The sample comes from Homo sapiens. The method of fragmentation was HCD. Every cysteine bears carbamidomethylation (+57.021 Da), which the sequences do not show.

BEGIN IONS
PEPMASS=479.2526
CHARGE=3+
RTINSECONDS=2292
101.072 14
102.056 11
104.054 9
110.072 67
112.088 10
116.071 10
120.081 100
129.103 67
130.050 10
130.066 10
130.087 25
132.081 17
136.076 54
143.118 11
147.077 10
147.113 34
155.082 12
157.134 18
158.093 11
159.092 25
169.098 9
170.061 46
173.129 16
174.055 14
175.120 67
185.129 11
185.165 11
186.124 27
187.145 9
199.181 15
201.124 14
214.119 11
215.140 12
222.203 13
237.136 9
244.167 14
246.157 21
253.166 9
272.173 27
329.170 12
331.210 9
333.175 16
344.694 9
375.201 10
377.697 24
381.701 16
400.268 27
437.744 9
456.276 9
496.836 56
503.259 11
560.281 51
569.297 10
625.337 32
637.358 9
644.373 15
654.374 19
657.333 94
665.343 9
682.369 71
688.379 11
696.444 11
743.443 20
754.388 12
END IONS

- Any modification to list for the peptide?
  Negative.

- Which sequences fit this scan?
  WLRPEPPGQEAR (confident)

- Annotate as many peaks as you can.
  - y6, 657.333
- b5, 682.369
- y1, 175.120
- y5, 560.281
- y11^2, 625.337
- a2, 272.173
- immonium W, 159.092
- y7^2, 377.697
- y2, 246.157
- a5, 654.374
- b6-17^2, 381.701
- b5-17^2, 333.175
- immonium Q, 101.072
- y6^2, 329.170
- y7, 754.388
- immonium E, 102.056
- y1-17, 158.093
- y4, 503.259
- y3, 375.201
- immonium R-17, 112.088
- b5-17, 665.343
- b3, 456.276

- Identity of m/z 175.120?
  The peak at m/z 175.120 is the ion y1, which here means the last residue (R), charge 1+.

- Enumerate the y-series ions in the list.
  y1, y2, y3, y4, y5, y6, y7 and y11.